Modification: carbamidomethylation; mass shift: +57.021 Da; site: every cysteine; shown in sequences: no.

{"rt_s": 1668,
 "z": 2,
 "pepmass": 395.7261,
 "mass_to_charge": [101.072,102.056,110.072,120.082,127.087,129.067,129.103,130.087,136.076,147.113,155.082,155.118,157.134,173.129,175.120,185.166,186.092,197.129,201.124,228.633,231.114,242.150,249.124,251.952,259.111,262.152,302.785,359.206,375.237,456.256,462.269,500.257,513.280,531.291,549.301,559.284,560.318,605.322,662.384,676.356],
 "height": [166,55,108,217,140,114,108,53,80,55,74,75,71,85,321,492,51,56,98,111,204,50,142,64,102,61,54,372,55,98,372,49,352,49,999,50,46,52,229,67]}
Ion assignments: 175.120 y_1 +R | 375.237 y_3 +SL | 462.269 y_4 +S | 549.301 y_5 +S | 662.384 y_6 +L | 129.067 b_2 +GA | 242.150 b_3 +L | 531.291 y_5-H2O | 101.072 a_2
Shortlist:
1. GALSSSLR (99%)
Backbone bonds with an ion: 5 of 7
Neutral mass: 789.438 Da
Stretches of unproven order: G1-A2, S6-L7

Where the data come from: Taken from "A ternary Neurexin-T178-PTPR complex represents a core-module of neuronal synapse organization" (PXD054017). The study covers Mus musculus and Rattus norvegicus. Proteins were proteolysed with trypsin. Frag. method: HCD.